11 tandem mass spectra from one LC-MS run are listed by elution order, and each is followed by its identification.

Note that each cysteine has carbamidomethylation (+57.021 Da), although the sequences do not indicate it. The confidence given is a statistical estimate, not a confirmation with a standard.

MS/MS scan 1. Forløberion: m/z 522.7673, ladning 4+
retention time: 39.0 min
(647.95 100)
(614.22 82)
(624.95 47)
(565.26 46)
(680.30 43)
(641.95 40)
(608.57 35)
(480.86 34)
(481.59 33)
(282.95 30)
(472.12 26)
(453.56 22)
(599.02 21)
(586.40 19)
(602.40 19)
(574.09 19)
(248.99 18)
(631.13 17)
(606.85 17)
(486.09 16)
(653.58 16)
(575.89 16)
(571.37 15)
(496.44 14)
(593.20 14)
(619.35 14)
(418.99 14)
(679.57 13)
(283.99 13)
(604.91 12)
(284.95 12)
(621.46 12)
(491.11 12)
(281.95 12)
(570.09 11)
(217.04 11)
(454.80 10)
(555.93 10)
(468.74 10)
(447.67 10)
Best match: SEDKAAKPDGEIKKNVETE (0.99)
PTMs: none
Theoretical neutral mass: 2087.0382 Da
Bond coverage: 7 of 18
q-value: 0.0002
Protein: Uncharacterized protein C713.09 (SPBC713.09, Q9C1W6)
Order not shown by the fragments: S1-E2, D3-A6, P8-E11, K13-E17
Explained peaks: 217.04: b2, 248.99: y2, 480.86: y8^2+, 555.93: b11-H2O^2+, 602.40: b6, 614.22: b17^3+, 621.46: b12^2+, 624.95: y17^3+, 647.95: b18^3+, 680.30: y12^2+

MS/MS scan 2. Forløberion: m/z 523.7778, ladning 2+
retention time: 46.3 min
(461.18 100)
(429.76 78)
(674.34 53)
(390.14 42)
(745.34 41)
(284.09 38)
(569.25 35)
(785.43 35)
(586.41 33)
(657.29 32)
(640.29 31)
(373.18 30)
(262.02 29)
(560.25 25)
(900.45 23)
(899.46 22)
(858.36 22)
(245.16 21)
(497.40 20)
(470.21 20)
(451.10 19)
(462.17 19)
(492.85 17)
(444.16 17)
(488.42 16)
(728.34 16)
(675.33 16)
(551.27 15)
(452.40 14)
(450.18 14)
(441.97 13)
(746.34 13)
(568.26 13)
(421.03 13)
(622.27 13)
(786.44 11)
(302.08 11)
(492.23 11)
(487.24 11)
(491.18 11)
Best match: STLANVAKNE (0.99)
PTMs: none
Theoretical neutral mass: 1045.5404 Da
Bond coverage: 8 of 9
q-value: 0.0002
Protein: Thioredoxin domain-containing protein C21C3.12c (SPBC21C3.12c, Q9P7L1)
Order not shown by the fragments: S1-T2
Explained peaks: 262.02: y2, 284.09: b3-H2O, 302.08: b3, 373.18: b4, 390.14: y3, 429.76: y8^2+, 444.16: y4-NH3, 450.18: b9^2+, 461.18: y4, 462.17: y4 isotope, 470.21: b5-NH3, 487.24: b5, 560.25: y5, 568.26: b6-H2O, 569.25: b6-NH3, 586.41: b6, 640.29: b7-NH3, 657.29: b7, 674.34: y6, 675.33: y6 isotope, 728.34: y7-NH3, 745.34: y7, 746.34: y7 isotope, 785.43: b8, 786.44: b8 isotope, 858.36: y8, 899.46: b9

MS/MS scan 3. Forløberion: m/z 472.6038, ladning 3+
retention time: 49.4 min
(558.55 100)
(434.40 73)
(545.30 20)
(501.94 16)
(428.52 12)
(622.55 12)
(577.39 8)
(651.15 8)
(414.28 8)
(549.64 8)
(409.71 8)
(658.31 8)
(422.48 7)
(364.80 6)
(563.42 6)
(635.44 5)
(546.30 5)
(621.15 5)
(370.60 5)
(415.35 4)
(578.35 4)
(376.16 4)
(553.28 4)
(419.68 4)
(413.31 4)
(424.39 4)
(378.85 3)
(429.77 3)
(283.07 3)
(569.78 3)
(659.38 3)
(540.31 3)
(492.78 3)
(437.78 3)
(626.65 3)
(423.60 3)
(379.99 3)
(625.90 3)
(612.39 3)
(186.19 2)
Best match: DGKIRSTIARGIE (0.99)
PTMs: none
Theoretical neutral mass: 1414.7892 Da
Bond coverage: 6 of 12
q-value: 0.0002
Protein: Pyrroline-5-carboxylate reductase (pro3, Q9P7Y7)
Order not shown by the fragments: R5-T7, A9-E13
Explained peaks: 414.28: b4, 434.40: y12^3+, 501.94: y9^2+, 545.30: y5, 546.30: y5 isotope, 558.55: y10^2+, 622.55: y11^2+, 651.15: y12^2+, 658.31: y6, 659.38: y6 isotope

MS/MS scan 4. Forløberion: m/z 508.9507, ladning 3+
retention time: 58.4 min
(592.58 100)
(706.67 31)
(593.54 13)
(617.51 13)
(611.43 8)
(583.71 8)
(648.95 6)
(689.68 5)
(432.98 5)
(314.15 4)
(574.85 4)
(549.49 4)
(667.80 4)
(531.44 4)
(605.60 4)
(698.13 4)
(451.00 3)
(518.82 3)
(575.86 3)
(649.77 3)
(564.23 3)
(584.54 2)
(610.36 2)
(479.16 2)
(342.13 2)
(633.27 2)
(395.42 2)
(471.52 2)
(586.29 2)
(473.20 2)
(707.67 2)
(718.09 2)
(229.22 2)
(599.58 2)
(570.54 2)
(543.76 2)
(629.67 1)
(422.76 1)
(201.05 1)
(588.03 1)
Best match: (ac)-ADIPADRKKIVQE (0.99)
PTMs: acetylation on the N-terminus
Theoretical neutral mass: 1523.8308 Da
Bond coverage: 4 of 12
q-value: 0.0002
Protein: CRAL-TRIO domain-containing protein C365.01 (SPBC365.01, Q9UUC2)
Order not shown by the fragments: P4-D6, R7-E13
Explained peaks: 314.15: a3, 342.13: b3, 451.00: y7^2+, 592.58: y10^2+, 648.95: y11^2+, 706.67: y12^2+

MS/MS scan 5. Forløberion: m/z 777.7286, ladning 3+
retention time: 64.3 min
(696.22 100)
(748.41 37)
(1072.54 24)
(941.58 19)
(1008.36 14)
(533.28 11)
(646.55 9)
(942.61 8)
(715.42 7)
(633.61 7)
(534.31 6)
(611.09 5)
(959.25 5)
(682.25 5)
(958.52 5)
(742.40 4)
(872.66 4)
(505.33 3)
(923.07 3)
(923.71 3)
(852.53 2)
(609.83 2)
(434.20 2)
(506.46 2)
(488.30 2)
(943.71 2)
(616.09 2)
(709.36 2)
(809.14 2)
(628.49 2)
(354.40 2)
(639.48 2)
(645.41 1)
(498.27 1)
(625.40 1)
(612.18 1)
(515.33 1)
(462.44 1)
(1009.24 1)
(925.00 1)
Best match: RMSRIASESSDAVPQQTAVQVA (0.90)
PTMs: none
Theoretical neutral mass: 2330.1649 Da
Bond coverage: 9 of 21
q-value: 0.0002
Protein: Probable sphingolipid long chain base-responsive protein pil1 (pil1, O74960)
Order not shown by the fragments: R1-A6, S7-D11, P14-Q16, Q20-V21
Explained peaks: 533.28: b15-H2O^3+, 611.09: b11^2+, 646.55: b12^2+, 696.22: b13^2+, 715.42: b6, 748.41: b21^3+, 872.66: b16^2+, 923.07: b17^2+, 941.58: y9, 942.61: y9 isotope, 958.52: b18^2+, 1008.36: b19^2+

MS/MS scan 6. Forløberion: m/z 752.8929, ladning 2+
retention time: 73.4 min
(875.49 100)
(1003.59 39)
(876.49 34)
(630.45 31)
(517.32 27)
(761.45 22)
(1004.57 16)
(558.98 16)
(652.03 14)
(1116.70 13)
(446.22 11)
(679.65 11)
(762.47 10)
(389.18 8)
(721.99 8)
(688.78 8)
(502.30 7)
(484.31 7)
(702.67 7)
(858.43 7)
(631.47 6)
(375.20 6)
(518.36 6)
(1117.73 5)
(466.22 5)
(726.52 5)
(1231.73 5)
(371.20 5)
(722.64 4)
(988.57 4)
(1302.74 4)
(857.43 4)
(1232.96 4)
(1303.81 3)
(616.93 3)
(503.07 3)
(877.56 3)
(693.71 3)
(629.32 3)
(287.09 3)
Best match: TTADLKNMIAAARE (0.99)
PTMs: none
Theoretical neutral mass: 1503.7715 Da
Bond coverage: 10 of 13
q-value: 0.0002
Protein: Probable 5-methyltetrahydropteroyltriglutamate--homocysteine methyltransferase (met26, Q9UT19)
Order not shown by the fragments: M8-I9, A12-R13
Explained peaks: 287.09: y2-NH3, 371.20: b4-H2O, 375.20: y3, 389.18: b4, 446.22: y4, 484.31: b5-H2O, 502.30: b5, 517.32: y5, 518.36: y5 isotope, 558.98: y10^2+, 630.45: y6 or b6, 652.03: y12^2+, 679.65: b13^2+, 726.52: b7-H2O, 761.45: y7, 762.47: y7 isotope, 875.49: y8, 876.49: y8 isotope, 988.57: b9, 1003.59: y9, 1004.57: y9 isotope, 1116.70: y10, 1117.73: y10 isotope, 1231.73: y11, 1302.74: y12, 1303.81: y12 isotope

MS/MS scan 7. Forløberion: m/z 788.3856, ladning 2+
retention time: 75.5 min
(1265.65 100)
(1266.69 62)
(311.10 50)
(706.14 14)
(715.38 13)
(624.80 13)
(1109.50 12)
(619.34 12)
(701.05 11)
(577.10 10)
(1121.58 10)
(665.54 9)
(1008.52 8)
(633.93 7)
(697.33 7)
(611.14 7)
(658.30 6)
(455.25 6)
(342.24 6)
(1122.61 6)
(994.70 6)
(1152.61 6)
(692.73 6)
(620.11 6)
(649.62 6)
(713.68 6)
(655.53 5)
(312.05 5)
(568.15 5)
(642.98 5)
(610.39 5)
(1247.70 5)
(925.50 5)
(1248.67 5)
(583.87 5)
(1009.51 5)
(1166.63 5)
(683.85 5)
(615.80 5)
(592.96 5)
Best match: LNNIISHTTDGVYE (0.99)
PTMs: none
Theoretical neutral mass: 1574.7577 Da
Bond coverage: 8 of 13
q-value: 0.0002
Protein: Probable ATP-citrate synthase subunit 1 (SPBC1703.07, Q9P7W3)
Order not shown by the fragments: L1-N3, H7-T9, Y13-E14
Explained peaks: 311.10: y2, 342.24: b3, 455.25: b4, 583.87: b11^2+, 624.80: b12-NH3^2+ or b12-H2O^2+, 655.53: b6, 994.70: b9, 1008.52: y9, 1009.51: y9 isotope, 1109.50: b10, 1121.58: y10, 1122.61: y10 isotope, 1166.63: b11, 1247.70: b12-H2O, 1265.65: b12, 1266.69: b12 isotope

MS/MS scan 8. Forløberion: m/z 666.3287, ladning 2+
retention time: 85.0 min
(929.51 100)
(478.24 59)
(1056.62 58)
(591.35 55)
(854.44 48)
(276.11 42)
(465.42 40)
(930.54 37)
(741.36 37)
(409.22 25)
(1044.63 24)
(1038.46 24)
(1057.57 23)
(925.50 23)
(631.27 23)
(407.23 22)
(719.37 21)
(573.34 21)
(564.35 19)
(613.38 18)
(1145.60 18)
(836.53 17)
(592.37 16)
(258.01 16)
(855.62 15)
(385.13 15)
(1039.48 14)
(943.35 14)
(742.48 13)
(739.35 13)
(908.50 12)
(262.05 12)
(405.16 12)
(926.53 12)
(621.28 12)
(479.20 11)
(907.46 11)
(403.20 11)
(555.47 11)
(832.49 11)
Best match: GETDPLQIAMKE (0.99)
PTMs: none
Theoretical neutral mass: 1330.6439 Da
Bond coverage: 9 of 11
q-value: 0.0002
Protein: DNA-directed RNA polymerases I, II, and III subunit RPABC2 (rpb6, P36595)
Order not shown by the fragments: G1-E2, K11-E12
Explained peaks: 276.11: y2, 385.13: b4-H2O, 403.20: b4, 407.23: y3, 465.42: y8^2+, 478.24: y4, 479.20: y4 isotope, 564.35: y10-H2O^2+, 573.34: y5-H2O or y10^2+, 591.35: y5, 592.37: y5 isotope, 613.38: b6, 719.37: y6, 741.36: b7, 742.48: b7 isotope, 832.49: y7, 836.53: b8-H2O, 854.44: b8, 855.62: b8 isotope, 907.46: b9-H2O, 908.50: b9-NH3, 925.50: b9, 926.53: b9 isotope, 929.51: y8, 930.54: y8 isotope, 1038.46: b10-H2O, 1044.63: y9, 1056.62: b10, 1057.57: b10 isotope, 1145.60: y10

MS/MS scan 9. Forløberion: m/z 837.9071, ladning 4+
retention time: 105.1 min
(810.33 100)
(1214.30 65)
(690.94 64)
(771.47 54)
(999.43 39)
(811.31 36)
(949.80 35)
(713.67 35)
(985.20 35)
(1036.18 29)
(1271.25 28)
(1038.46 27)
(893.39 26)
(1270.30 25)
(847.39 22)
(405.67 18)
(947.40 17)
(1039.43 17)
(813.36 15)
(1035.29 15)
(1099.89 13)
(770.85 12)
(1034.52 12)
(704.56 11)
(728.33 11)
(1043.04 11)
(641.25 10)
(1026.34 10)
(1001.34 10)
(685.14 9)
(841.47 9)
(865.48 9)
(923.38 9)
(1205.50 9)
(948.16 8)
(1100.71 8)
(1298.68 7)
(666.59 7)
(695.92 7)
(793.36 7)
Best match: KGFYTKDGEGTAGLPFDIVSNLDIPNENAHE (0.90)
PTMs: none
Theoretical neutral mass: 3347.5946 Da
Bond coverage: 9 of 30
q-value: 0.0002
Protein: Uncharacterized serine-rich protein C18E5.07 (SPBC18E5.07, O94497)
Order not shown by the fragments: K1-E9, G10-L14, P15-D17, S20-N21, P25-E31
Explained peaks: 405.67: y7^2+, 666.59: b19^3+, 713.67: b14^2+, 771.47: b22^3+, 793.36: y7-NH3, 810.33: y7, 811.31: y7 isotope, 847.39: b24^3+, 893.39: b17^2+, 923.38: y8, 949.80: b18^2+, 999.43: b19^2+, 1026.34: b9, 1038.46: y9, 1039.43: y9 isotope, 1099.89: b21^2+, 1270.30: b24^2+

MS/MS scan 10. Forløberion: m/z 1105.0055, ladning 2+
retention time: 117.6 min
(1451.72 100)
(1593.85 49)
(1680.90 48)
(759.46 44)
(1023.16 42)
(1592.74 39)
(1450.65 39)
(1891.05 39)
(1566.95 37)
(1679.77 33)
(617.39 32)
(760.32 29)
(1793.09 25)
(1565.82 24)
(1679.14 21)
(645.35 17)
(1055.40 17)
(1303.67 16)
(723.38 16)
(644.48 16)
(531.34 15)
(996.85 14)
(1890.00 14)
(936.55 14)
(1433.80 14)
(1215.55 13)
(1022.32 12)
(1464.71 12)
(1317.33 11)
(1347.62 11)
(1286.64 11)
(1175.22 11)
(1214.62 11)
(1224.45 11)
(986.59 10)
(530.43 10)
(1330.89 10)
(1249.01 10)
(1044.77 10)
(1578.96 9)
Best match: TASSAILDPEDDTFESPITAE (0.90)
PTMs: none
Theoretical neutral mass: 2207.9958 Da
Bond coverage: 8 of 20
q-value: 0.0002
Protein: Chorismate synthase (SPCC1223.14, O74413)
Order not shown by the fragments: T1-I6, P9-E10, T13-E15, P17-I18, T19-E21
Explained peaks: 530.43: y5, 531.34: b6, 617.39: y6, 644.48: b7, 759.46: b8, 1215.55: b12, 1224.45: y11, 1450.65: y13, 1565.82: y14, 1592.74: b15, 1593.85: b15 isotope, 1679.77: b16, 1890.00: b18

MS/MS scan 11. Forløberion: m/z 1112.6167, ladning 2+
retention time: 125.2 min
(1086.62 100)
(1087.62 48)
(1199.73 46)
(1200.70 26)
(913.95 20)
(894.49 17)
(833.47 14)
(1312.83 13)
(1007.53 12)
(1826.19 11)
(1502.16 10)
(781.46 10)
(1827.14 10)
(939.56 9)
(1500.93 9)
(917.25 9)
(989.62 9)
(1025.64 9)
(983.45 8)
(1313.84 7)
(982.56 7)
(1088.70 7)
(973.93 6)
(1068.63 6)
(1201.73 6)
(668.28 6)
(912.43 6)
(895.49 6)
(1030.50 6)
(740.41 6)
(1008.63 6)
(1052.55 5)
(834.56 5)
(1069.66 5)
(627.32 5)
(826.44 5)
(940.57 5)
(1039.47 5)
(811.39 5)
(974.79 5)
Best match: IITAPLDGMILPGVTRDSILE (0.99)
PTMs: none
Theoretical neutral mass: 2223.2185 Da
Bond coverage: 8 of 20
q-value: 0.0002
Protein: Branched-chain-amino-acid aminotransferase, mitochondrial (eca39, O14370)
Order not shown by the fragments: I1-A4, P5-D7, G13-V14, T15-E21
Explained peaks: 781.46: b8, 833.47: y7, 834.56: y7 isotope, 894.49: b9-H2O, 912.43: b9, 913.95: y17^2+, 917.25: b18-H2O^2+, 989.62: y9, 1007.53: b10-H2O, 1025.64: b10, 1068.63: y10-H2O, 1086.62: y10, 1087.62: y10 isotope, 1199.73: y11, 1200.70: y11 isotope, 1312.83: y12, 1313.84: y12 isotope, 1500.93: y14, 1826.19: y17, 1827.14: y17 isotope

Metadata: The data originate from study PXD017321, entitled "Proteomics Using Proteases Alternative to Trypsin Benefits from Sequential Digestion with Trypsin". The sample was sourced from Schizosaccharomyces pombe OY26. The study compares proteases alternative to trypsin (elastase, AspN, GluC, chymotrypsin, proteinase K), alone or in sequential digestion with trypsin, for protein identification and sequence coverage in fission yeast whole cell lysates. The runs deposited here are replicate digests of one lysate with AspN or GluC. The protease used was Glu-C. Instrument and fragmentation method: LTQ Orbitrap Elite, CID. Low-resolution MS/MS; allow 0.5 m/z on fragment masses.